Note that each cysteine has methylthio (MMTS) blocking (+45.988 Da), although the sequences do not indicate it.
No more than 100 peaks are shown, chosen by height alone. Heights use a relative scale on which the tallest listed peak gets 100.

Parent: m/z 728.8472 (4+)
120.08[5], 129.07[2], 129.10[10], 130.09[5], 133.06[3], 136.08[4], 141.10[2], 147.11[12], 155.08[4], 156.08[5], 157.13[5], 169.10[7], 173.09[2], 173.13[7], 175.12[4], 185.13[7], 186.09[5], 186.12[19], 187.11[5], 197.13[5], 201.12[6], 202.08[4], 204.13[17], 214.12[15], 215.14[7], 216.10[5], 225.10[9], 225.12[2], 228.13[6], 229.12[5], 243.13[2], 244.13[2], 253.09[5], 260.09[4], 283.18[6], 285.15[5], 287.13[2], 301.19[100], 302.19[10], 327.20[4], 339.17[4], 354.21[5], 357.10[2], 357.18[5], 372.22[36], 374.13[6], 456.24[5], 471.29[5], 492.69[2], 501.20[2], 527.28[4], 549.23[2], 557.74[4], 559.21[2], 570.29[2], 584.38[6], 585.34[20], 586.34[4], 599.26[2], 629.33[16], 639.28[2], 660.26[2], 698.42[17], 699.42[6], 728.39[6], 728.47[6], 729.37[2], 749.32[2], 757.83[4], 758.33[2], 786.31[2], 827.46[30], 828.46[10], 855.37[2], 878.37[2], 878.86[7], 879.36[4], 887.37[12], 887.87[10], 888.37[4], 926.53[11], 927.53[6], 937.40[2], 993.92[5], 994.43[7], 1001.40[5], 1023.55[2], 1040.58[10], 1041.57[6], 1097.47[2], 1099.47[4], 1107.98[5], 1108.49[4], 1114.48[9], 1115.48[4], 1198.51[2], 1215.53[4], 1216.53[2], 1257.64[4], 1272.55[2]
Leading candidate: N(+0.98)HKEEM(+15.99)SQLTGQNSGDVNVEINVAPGK
Match probability: 98%
Elemental formula: C119H194N36O47S; Backbone bonds with an ion: 19 of 26; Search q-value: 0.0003; Source protein: Keratin, type I cytoskeletal 9 (KRT9, P35527); Protein positions: 291-317; Species: Homo sapiens; Observed mass: 2911.360 Da
Annotation: 129.10: y1-H2O | 130.09: y1-NH3 | 141.10: int AP-CO | 147.11: y1 | 155.08: int PG | 169.10: int AP | 186.09: int GQ | 186.12: y2-H2O | 187.11: y2-NH3 | 197.13: int LT-H2O | 201.12: int VE-CO | 202.08: int NS | 204.13: y2 | 214.12: int VN | 215.14: int LT | 216.10: int SQ | 225.10: a2 | 225.12: int EI-H2O | 228.13: int IN | 229.12: int VE | 243.13: int EI | 253.09: b2 | 260.09: int SGD | 283.18: y3-H2O | 285.15: int NVA | 287.13: int TGQ | 301.19: y3 | 302.19: y3 isotope | 327.20: int INV | 339.17: int EIN-H2O | 354.21: y4-H2O | 357.18: int EIN | 372.22: y4 | 374.13: int NSGD | 456.24: int NVEI | 471.29: y5 | 492.69: b8-NH3^2+ | 501.20: b8^2+ | 549.23: b9-NH3^2+ | 557.74: b9^2+ | 585.34: y6 | 586.34: y6 isotope | 599.26: b10-H2O^2+ | 639.28: b5 | 698.42: y7 | 699.42: y7 isotope | 749.32: b13-NH3^2+ | 757.83: b13^2+ | 758.33: b13^2+ isotope | 786.31: b6 | 827.46: y8 | 828.46: y8 isotope | 878.37: b16-H2O^2+ | 878.86: b16-NH3^2+ | 879.36: b16-NH3^2+ isotope | 887.37: b16^2+ | 887.87: b16^2+ isotope | 888.37: b16^2+ 2nd isotope | 926.53: y9 | 927.53: y9 isotope | 937.40: b8-CH4SO | 993.92: b18^2+ | 994.43: b18^2+ isotope | 1001.40: b8 | 1023.55: y10-NH3 | 1040.58: y10 | 1041.57: y10 isotope | 1097.47: b9-NH3 | 1099.47: b20-NH3^2+ | 1107.98: b20^2+ | 1108.49: b20^2+ isotope | 1114.48: b9 | 1115.48: b9 isotope | 1198.51: b10-NH3 | 1215.53: b10 | 1216.53: b10 isotope | 1272.55: b11

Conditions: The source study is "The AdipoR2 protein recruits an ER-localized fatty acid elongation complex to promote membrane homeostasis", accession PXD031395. The study's record names Caenorhabditis elegans and Homo sapiens. Recorded for this sample: strain: HEK293; material: cells; genotype: HA::AdipoR2 stable expression; extract: anti-HA immunoprecipitate; method: Q Exactive HF, HCD. The digesting enzyme was trypsin. For these spectra the fragmentation method was HCD.